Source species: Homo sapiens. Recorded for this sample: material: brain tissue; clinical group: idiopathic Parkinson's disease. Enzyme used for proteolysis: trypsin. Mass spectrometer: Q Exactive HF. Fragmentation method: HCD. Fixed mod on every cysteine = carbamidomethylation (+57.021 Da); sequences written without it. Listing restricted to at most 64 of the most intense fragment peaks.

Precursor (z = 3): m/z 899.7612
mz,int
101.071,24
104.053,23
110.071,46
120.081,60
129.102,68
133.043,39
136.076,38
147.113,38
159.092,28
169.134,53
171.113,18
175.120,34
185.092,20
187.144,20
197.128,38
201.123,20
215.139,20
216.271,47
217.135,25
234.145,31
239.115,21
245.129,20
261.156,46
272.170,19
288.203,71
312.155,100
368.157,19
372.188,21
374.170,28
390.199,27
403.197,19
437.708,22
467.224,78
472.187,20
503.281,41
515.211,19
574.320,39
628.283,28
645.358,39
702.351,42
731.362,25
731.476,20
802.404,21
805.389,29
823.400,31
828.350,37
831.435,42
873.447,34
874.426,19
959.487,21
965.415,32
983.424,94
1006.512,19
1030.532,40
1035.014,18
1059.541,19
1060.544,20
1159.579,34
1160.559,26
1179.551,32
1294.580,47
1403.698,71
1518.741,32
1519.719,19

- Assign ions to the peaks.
  147.113 (y1); 261.156 (y2); 390.199 (y3); 503.281 (y4); 574.320 (y5); 645.358 (y6); 831.435 (y7); 959.487 (y8); 1030.532 (y9); 1159.579 (y10); 1403.698 (y12); 702.351 (y12 2+); 1518.741 (y13); 239.115 (b2); 368.157 (b3); 467.224 (b4); 823.400 (b8); 983.424 (b9); 1179.551 (b11); 1294.580 (b12); 129.102 (y1-H2O); 372.188 (y3-H2O); 805.389 (b8-H2O); 403.197 (b8-H2O 2+); 965.415 (b9-H2O); 169.134 (internal VP-CO); 197.128 (internal VP); 217.135 (internal PF-CO); 245.129 (internal PF); 312.155 (internal PVD); 374.170 (internal PFE); 472.187 (internal CPVD); 101.071 (imm(Q)); 110.071 (imm(H)); 120.081 (imm(F)); 133.043 (imm(C(cam))); 159.092 (imm(W))

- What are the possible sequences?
  HTEVPTGTCPVDPFEAQWAALENK, probability 99%

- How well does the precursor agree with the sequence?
  Expected m/z 899.7586; deviation +2.9 ppm.

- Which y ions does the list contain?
  y1, y2, y3, y4, y5, y6, y7, y8, y9, y10, y12 and y13.

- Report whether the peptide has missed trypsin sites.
  None.

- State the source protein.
  Protein numb homolog (NUMB, P49757), residues 603 to 626.